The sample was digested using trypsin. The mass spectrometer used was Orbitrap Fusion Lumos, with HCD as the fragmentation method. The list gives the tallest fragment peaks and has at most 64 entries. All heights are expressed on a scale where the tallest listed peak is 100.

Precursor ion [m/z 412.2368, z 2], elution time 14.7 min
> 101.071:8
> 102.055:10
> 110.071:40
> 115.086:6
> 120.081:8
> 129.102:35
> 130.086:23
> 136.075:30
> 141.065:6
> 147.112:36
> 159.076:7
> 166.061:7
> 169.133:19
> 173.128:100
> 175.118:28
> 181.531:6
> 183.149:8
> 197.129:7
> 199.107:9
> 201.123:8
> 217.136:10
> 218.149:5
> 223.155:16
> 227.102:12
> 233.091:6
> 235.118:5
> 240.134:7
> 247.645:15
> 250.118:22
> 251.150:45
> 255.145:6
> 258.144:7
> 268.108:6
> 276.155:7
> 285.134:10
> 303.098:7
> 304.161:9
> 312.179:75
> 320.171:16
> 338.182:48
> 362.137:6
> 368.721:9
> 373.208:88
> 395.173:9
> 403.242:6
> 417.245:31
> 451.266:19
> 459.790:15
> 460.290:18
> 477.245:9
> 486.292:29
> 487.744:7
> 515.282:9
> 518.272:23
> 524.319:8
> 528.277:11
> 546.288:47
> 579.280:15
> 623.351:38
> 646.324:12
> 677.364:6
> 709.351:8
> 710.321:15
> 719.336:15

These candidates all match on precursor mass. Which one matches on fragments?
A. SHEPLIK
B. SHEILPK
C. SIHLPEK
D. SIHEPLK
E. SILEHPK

Choose C, SIHLPEK. The matched b and y ions number 3 for A, 3 for B, 11 for C, 8 for D and 6 for E.

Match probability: 99%
Ions assigned: imm E 102.055 | imm H 110.071 | y1-H2O 129.102 | y1-NH3 130.086 | y1 147.112 | a2 173.128 | PE-CO internal 199.107 | b2 201.123 | IH-CO internal 223.155 | PE internal 227.102 | IH internal 251.150 | y2-H2O 258.144 | y2 276.155 | y5++ 312.179 | b3-H2O 320.171 | b3 338.182 | y6++ 368.721 | y3 373.208 | b4 451.266 | HLPE internal 477.245 | y4 486.292 | y5 623.351 | b6 677.364